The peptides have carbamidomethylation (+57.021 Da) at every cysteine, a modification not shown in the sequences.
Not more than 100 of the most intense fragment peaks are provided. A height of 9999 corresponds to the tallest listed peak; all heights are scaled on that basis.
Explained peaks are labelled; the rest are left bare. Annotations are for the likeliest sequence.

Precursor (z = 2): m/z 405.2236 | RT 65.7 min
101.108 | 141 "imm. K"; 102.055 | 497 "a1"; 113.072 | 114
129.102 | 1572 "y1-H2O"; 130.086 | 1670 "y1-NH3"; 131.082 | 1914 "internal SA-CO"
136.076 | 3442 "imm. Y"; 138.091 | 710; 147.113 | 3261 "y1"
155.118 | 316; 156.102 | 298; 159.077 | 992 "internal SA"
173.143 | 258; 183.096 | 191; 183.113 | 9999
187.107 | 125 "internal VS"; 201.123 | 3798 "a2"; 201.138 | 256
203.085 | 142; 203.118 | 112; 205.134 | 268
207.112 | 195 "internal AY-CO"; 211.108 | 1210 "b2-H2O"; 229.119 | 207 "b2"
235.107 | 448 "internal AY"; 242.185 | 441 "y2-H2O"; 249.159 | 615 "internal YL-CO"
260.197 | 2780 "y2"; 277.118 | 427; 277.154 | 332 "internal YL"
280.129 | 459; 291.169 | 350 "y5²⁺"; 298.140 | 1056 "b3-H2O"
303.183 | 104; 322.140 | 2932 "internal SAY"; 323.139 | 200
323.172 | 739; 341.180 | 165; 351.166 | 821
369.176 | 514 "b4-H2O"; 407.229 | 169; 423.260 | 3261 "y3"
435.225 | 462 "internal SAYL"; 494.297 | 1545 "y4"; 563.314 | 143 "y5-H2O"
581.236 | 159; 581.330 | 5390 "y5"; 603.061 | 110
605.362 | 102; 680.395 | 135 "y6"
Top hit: EVSAYLK [99%]
Formula: C37H60N8O12 | Monoisotopic mass: 808.4331 Da | Error: -0.5 ppm | Share of listed intensity explained: 71% | Backbone bonds with an ion: 6 of 6 | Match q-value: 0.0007

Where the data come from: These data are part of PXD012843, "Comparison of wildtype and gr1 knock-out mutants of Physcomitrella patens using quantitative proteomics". organism=Physcomitrium patens. Sample details: material: protonema; treatment: high light; time: 1 h; mixed genotypes: wild type background (plastid roGFP2 sensor line) and gr1 knockout. Protein cleavage by trypsin. Data were collected with HCD fragmentation on Q Exactive.